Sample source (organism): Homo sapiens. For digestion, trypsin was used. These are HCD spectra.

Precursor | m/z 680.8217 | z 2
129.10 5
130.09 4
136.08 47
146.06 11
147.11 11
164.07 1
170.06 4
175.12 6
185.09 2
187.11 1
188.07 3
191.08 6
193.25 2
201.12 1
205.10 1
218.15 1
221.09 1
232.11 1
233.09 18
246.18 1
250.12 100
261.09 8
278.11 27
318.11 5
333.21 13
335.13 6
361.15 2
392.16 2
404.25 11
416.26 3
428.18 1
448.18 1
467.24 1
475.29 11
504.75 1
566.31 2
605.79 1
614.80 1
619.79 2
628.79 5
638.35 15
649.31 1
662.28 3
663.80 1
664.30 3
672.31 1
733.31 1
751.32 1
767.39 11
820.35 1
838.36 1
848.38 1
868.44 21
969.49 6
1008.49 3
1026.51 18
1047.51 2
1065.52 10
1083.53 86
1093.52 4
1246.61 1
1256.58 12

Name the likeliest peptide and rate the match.
(carb)-AYGGTTEYAASVK 99%

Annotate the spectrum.
y1-H2O 129.10, y1-NH3 130.09, Imm-Y 136.08, y1 147.11, int SV 187.11, int YG 221.09, y2 246.18, a2 250.12, b2 278.11, y3 333.21, b3 335.13, b4 392.16, y4 404.25, y5 475.29, y10-H2O(2+) 504.75, y12-H2O(2+) 614.80, y6 638.35, precursor-NH3(2+) 672.31, y7 767.39, y8 868.44, y9 969.49, y10-H2O 1008.49, y10 1026.51, y11-H2O 1065.52, y11 1083.53

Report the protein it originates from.
Immunoglobulin heavy variable 3-49 (IGHV3-49, A0A0A0MS15), residues 74 to 86.

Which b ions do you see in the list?
b2, b3 and b4.

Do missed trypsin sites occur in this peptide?
Missed sites: 0.